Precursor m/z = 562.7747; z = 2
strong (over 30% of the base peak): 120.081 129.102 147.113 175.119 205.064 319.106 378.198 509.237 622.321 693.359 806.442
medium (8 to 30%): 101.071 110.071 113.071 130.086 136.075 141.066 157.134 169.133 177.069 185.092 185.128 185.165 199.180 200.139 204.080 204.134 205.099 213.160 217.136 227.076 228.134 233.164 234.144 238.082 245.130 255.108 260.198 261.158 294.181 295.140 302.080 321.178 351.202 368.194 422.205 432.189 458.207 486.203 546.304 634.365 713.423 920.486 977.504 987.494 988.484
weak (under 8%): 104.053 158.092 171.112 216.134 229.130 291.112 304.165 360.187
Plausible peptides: {"M(ox)GNLAIMGSSK": "99%"}
Elemental formula: C45H81N13O16S2
Calculated monoisotopic mass: 1123.5366 Da
Error: -1.5 ppm
Share of listed intensity explained: 70%
Observed mass: 1123.535 Da
Interpreted peaks: 104.053 (imm. M), 129.102 (y1-18), 130.086 (y1-17), 141.066 (b2-64), 147.113 (y1), 157.134 (int LA-28), 177.069 (a2), 185.128 (int LA), 200.139 (int NL-28), 205.064 (b2), 216.134 (y2-18), 217.136 (int IM-28), 228.134 (int NL), 234.144 (y2), 245.130 (int IM), 255.108 (b3-64), 291.112 (a3), 302.080 (b3-17), 319.106 (b3), 321.178 (y3), 360.187 (y4-18), 368.194 (b4-64), 378.198 (y4), 432.189 (b4), 486.203 (b5-17), 509.237 (y5), 622.321 (y6), 693.359 (y7), 806.442 (y8), 920.486 (y9), 977.504 (y10)

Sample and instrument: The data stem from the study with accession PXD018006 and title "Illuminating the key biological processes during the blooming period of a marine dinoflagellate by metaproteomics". The sample is from Prorocentrum donghaiense. Trypsin digestion, Strata-X C18 desalting, high-pH reversed-phase fractionation into 10 fractions, each analysed twice by nano-LC-MS/MS on a Q Exactive HF, data-dependent top-30 acquisition, label-free. Recorded for this sample: material: cells (field phytoplankton); setting: coastal sea, dinoflagellate bloom area; extract: tryptic peptides, high-pH reversed-phase fraction. Peptides were produced with trypsin as the protease. Spectra from Q Exactive HF, fragmentation method HCD.